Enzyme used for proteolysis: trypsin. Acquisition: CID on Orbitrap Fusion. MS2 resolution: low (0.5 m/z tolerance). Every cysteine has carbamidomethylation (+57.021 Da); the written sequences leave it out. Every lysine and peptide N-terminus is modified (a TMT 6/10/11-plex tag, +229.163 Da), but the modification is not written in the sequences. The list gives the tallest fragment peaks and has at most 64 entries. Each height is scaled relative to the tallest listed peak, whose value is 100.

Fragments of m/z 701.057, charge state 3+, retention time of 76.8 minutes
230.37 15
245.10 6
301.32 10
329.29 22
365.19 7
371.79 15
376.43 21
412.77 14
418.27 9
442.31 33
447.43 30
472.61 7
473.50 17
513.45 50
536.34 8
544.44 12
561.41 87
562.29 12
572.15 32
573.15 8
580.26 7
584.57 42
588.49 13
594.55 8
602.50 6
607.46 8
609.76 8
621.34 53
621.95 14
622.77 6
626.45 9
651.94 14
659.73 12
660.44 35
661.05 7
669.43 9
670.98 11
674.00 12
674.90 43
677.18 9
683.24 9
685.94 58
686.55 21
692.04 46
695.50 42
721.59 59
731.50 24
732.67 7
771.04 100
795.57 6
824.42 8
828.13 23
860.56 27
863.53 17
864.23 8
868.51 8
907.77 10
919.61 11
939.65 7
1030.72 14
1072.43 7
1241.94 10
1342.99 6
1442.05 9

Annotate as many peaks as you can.
771.04 = b12(2+), 561.41 = y3, 721.59 = b11(2+), 685.94 = b10(2+), 621.34 = b9(2+), 695.50 = precursor-H2O(3+), 660.44 = y4, 572.15 = b8(2+), 447.43 = y2, 860.56 = y6, 731.50 = y5, 828.13 = b13(2+), 376.43 = y1, 863.53 = b14(2+), 371.79 = b4(2+), 1030.72 = y8, 562.29 = y3 isotope, 544.44 = y3-NH3, 536.34 = b7(2+), 732.67 = y5 isotope, 580.26 = y9(2+), 795.57 = b5-H2O

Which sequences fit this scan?
  RLQDAEEAVEAVNAK: 99%

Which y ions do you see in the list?
y1, y2, y3, y4, y5, y6, y8 and y9.

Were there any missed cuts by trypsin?
1, namely after R1.

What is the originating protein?
Myosin-6 (Myh6, Q02566), residues 1398 to 1412 (shared; other genes: 1).

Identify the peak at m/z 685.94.
The ion observed at m/z 685.94 is b10(2+). It represents the first 10 residues (RLQDAEEAVE), charge 2+.